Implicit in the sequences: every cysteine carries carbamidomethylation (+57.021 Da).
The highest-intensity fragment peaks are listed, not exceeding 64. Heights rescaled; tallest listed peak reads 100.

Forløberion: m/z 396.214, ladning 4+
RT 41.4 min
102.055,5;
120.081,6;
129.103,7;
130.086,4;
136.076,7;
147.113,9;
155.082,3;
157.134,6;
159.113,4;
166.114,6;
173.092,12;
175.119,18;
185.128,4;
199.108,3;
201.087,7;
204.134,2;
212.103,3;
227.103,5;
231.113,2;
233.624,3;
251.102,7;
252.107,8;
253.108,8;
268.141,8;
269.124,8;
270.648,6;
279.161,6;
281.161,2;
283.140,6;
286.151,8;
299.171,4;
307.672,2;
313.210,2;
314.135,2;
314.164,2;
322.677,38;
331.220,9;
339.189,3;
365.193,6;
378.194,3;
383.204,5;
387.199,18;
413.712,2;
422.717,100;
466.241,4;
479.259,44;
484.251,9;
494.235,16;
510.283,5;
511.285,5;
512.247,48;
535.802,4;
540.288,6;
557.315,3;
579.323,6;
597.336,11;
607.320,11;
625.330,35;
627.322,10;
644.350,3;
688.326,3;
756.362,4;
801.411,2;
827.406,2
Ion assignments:
a1	102.055
LA-CO internal	157.134
y2²⁺	166.114
AE-CO internal	173.092
y1	175.119
LA internal	185.128
PE-CO internal	199.108
AE internal	201.087
PE internal	227.103
b2-H2O	268.141
b2-NH3	269.124
y4-NH3²⁺	270.648
y4²⁺	279.161
b2	286.151
y2-H2O	313.210
ESP internal	314.135
y5-NH3²⁺	314.164
y5²⁺	322.677
y2	331.220
b3-H2O	365.193
y6-H2O²⁺	378.194
b3	383.204
y6²⁺	387.199
y7-H2O²⁺	413.712
y7²⁺	422.717
y8²⁺	479.259
a4	484.251
b4-H2O	494.235
b4	512.247
y9²⁺	535.802
y4-NH3	540.288
y4	557.315
a5	597.336
b5-H2O	607.320
b5	625.330
y5-NH3	627.322
y5	644.350
y6-NH3	756.362
y7-NH3	827.406
Suggested sequence: ERPELLAESPERR - almost certain, 99%
Formula: C66H112N22O23
Calculated monoisotopic mass: 1580.8271 Da
Bonds covered: 10 of 12
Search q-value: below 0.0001

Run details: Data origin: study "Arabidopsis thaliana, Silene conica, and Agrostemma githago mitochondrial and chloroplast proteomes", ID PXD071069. Digestion protease: trypsin. Recorded with HCD fragmentation (instrument: Q Exactive HF).